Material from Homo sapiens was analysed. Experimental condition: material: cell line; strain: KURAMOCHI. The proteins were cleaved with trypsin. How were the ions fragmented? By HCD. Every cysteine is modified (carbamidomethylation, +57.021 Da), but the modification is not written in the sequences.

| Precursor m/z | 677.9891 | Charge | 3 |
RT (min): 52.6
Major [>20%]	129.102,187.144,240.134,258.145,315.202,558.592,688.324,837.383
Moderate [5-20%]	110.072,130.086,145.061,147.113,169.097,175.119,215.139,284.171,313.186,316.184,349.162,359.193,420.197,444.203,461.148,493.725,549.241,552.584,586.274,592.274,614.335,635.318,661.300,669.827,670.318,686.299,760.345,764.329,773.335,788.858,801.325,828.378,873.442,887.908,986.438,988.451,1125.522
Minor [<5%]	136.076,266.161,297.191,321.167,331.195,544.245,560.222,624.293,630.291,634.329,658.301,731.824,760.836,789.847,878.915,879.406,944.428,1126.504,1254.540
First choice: [Carbamyl]-TLTPGGHAEHDGKPFCHK [0.99]
Modifications: carbamylation on the N-terminus
Precursor mass error: +3.6 ppm
From protein: Cysteine-rich protein 2 (CRIP2, P52943)
Taxon: Homo sapiens
Precursor neutral mass: 2030.945 Da
Assignments: immonium H at 110.072, y1-H2O at 129.102, y1-NH3 at 130.086, b1 at 145.061, y1 at 147.113, int. LT-CO at 187.144, int. LT at 215.139, b2-H2O at 240.134, b2 at 258.145, y2-H2O at 266.161, y2 at 284.171, a3 at 331.195, int. PGGH at 349.162, b3 at 359.193, int. PGGHA at 420.197, y3 at 444.203, int. PGGHAE at 549.241, y15³⁺ at 558.592, y16³⁺ at 592.274, y5 at 688.324, y13²⁺ at 760.345, y14²⁺ at 788.858, y15-H2O²⁺ at 828.378, y15²⁺ at 837.383, y7 at 873.442, y16²⁺ at 887.908, y9 at 1125.522